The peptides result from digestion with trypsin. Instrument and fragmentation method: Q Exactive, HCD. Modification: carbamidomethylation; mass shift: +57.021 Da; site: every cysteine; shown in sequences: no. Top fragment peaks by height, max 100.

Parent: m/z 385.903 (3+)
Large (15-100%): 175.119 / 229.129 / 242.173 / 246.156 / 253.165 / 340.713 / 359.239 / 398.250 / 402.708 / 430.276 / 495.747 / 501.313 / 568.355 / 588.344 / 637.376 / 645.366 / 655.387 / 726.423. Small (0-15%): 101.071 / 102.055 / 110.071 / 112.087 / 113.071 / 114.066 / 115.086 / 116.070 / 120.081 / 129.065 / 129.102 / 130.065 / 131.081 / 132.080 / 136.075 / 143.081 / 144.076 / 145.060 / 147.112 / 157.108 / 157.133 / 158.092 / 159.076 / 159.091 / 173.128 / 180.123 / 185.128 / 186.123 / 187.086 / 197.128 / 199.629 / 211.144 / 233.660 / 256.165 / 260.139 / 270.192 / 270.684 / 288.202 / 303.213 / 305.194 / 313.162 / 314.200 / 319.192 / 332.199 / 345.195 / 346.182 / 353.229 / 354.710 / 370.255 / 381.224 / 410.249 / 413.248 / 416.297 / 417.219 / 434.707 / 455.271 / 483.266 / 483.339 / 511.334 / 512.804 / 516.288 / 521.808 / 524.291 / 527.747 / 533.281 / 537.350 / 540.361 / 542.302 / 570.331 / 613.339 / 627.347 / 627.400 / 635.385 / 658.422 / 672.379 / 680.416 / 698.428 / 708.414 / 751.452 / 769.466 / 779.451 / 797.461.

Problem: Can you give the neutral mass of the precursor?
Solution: The neutral mass is 1154.687 Da, from (m/z − 1.00728) × 3.

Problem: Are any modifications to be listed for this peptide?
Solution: The answer is no.

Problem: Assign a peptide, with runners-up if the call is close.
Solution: IRQLGSAALAR
Match confidence: almost certain

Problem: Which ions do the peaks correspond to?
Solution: 101.071 imm. Q; 112.087 imm. R-NH3; 115.086 internal AA-CO; 131.081 internal SA-CO; 143.081 internal AA; 145.060 internal GS; 157.108 y1-H2O; 157.133 internal AL-CO; 158.092 y1-NH3; 159.076 internal SA; 175.119 y1; 180.123 y3++; 185.128 internal AL; 199.629 b3++; 229.129 y2-NH3; 246.156 y2; 253.165 b2-NH3; 256.165 internal AAL; 270.192 b2; 319.192 b6-H2O++; 354.710 b7-H2O++; 359.239 y3; 370.255 a3; 381.224 b3-NH3; 398.250 b3; 413.248 y4-NH3; 430.276 y4; 455.271 internal RQLG; 483.339 a4; 501.313 y5; 511.334 b4; 512.804 y10-H2O++; 521.808 y10++; 540.361 a5; 568.355 b5; 570.331 y6-H2O; 588.344 y6; 637.376 b6-H2O; 645.366 y7; 655.387 b6; 698.428 a7; 708.414 b7-H2O; 726.423 b7; 769.466 a8; 779.451 b8-H2O; 797.461 b8

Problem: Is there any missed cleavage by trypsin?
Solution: Number missed: 1, directly after R2.

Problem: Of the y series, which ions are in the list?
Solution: y1, y2, y3, y4, y5, y6, y7 and y10.

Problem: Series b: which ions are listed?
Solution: b2, b3, b4, b5, b6, b7 and b8.